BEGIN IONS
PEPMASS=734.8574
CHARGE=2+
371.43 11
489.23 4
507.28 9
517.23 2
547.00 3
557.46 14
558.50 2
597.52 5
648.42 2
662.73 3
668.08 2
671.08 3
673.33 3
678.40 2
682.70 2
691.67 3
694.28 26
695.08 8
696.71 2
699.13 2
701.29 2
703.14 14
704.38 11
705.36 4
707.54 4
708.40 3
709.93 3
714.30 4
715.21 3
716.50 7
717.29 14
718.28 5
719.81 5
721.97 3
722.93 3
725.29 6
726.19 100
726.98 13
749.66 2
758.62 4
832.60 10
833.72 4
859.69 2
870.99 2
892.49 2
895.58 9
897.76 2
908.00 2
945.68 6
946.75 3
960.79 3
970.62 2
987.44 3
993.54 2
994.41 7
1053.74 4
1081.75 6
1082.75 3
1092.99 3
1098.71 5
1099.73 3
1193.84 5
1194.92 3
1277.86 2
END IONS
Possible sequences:
1) QFTM[Oxidation]LQM[Oxidation]WPVR [almost certain]
PTMs: oxidation on M4 and oxidation on M7 | Precursor mass error: -0.0 ppm | Matched intensity: 45% | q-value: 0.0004 | Precursor neutral mass: 1467.700 Da
Labelled peaks:
mz,ion
371.43,y3 +PVR
557.46,y4 +W
832.60,y6 +QM[Oxidation]
945.68,y7 +L
1193.84,y9 +TM[Oxidation]
1098.71,b8
507.28,b4-NH3
895.58,b7-NH3
726.19,prec-H2O++
558.50,y4 13C
833.72,y6 13C
946.75,y7 13C
1099.73,b8 13C
1194.92,y9 13C

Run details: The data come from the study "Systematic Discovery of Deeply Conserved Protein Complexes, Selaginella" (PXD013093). The origin of the sample is Selaginella moellendorffii. Protease: trypsin. Instrument used: Orbitrap Fusion Lumos. Fragment m/z values are accurate only to about 0.5.